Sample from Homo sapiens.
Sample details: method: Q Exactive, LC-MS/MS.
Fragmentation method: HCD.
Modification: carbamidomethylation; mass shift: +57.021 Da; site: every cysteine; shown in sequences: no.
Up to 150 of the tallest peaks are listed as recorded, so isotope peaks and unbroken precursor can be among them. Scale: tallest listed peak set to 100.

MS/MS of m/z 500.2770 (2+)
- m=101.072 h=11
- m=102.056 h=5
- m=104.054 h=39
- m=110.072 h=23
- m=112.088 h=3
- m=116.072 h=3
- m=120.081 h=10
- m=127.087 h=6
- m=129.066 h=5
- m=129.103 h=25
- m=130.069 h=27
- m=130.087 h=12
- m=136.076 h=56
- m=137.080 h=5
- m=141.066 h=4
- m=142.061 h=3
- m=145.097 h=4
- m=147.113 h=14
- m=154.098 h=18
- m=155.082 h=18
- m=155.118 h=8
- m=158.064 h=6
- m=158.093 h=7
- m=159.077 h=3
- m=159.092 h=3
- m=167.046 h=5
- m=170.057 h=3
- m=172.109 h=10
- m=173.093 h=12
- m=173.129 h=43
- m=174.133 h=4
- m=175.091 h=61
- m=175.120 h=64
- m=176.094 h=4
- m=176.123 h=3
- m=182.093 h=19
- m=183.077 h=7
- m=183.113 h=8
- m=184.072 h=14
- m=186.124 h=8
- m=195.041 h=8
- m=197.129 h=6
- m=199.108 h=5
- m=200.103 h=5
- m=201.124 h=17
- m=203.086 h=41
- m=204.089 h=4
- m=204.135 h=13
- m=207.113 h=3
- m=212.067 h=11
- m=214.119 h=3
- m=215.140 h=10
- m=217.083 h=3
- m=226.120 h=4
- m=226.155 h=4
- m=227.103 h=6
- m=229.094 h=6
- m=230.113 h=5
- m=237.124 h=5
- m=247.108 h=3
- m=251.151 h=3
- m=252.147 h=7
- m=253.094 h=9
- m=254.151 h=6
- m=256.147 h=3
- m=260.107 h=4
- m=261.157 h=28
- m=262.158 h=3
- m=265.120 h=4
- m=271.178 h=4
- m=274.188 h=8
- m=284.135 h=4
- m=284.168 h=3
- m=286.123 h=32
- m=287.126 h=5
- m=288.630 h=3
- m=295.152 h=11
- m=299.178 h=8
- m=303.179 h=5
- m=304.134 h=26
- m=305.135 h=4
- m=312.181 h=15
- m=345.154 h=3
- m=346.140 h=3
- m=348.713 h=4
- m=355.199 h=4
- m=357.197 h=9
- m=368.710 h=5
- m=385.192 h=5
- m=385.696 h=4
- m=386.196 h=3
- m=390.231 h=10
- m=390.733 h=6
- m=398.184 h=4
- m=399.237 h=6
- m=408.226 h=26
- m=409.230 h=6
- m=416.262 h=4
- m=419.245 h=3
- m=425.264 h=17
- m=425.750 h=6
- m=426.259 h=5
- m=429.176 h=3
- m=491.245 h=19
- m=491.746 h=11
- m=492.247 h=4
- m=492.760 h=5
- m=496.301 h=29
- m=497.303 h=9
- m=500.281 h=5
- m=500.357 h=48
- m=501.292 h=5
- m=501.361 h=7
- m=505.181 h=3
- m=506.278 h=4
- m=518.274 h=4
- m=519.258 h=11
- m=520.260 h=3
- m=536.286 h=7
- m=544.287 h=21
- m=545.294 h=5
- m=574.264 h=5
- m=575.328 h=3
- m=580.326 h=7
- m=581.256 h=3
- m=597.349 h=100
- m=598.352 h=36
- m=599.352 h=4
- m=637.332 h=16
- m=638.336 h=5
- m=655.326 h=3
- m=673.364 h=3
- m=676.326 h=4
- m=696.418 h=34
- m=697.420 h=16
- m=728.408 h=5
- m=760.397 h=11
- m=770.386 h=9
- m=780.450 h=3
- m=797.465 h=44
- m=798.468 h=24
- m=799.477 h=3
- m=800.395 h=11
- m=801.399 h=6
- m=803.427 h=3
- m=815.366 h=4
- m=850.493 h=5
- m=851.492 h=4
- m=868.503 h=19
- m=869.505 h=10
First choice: MATVTALHR [0.99]
Modifications: none
Calculated mass: 998.5331 Da
Explained intensity: 51%
Bonds covered: 8 of 8
Source protein: Fructose-bisphosphate aldolase B (ALDOB, P05062)
Position in protein: 251-259
Species: Homo sapiens
Neutral mass: 998.539 Da
Residues whose order the peaks leave open: none
Ion assignments: 175.120 = y1, 312.181 = y2, 425.264 = y3, 496.301 = y4, 597.349 = y5, 299.178 = y5(2+), 696.418 = y6, 348.713 = y6(2+), 797.465 = y7, 399.237 = y7(2+), 868.503 = y8, 203.086 = b2, 304.134 = b3, 158.093 = y1-NH3, 295.152 = y2-NH3, 580.326 = y5-NH3, 390.231 = y7-H2O(2+), 850.493 = y8-H2O, 425.750 = y8-H2O(2+), 286.123 = b3-H2O, 385.192 = b4-H2O, 175.091 = a2, 145.097 = AT-CO internal, 155.082 = AT-H2O internal, 173.093 = AT internal, 173.129 = TV-CO internal, 183.113 = TV-H2O internal, 201.124 = TV internal, 251.151 = LH internal, 104.054 = imm(M), 110.072 = imm(H), 112.088 = imm(R-NH3), 174.133 = TV-CO internal+i, 176.094 = a2+i, 176.123 = y1+i, 204.089 = b2+i, 287.126 = b3-H2O+i, 305.135 = b3+i, 390.733 = y7-H2O(2+)+i, 497.303 = y4+i, 598.352 = y5+i, 599.352 = y5+2i, 697.420 = y6+i, 798.468 = y7+i, 799.477 = y7+2i, 851.492 = y8-H2O+i, 869.505 = y8+i